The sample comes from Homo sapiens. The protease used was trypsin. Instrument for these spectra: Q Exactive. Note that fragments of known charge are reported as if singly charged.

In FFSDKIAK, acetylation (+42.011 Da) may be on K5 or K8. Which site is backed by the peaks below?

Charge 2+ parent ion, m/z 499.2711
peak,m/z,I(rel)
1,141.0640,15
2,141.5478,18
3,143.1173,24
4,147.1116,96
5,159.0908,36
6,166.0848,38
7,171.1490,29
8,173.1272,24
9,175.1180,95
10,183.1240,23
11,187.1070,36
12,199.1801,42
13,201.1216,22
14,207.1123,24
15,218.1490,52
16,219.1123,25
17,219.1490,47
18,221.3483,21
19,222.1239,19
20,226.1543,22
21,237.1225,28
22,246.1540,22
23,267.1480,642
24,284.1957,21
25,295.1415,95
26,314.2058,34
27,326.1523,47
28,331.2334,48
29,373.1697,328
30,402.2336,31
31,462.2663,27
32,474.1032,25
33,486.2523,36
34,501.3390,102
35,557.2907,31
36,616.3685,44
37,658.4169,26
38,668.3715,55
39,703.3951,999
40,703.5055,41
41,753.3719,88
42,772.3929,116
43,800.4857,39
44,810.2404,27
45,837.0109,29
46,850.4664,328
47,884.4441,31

The modification is placed on K5, which gives FFSDK[Acetyl]IAK. Supporting ion data: y1+ at 147.1116, y2+ at 218.1490 and y3+ at 331.2334. Fit: K5, not K8.

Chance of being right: 90%
Identified fragments: 143.1173 (imm K(ac)), 147.1116 (y1+), 201.1216 (y2-NH3+), 218.1490 (y2+), 267.1480 (a2+), 284.1957 (internal K[Acetyl]I), 295.1415 (b2+), 314.2058 (y3-NH3+), 331.2334 (y3+), 373.1697 (internal SDK[Acetyl]), 486.2523 (internal SDK[Acetyl]I), 501.3390 (y4+), 616.3685 (y5+), 703.3951 (y6+), 850.4664 (y7+)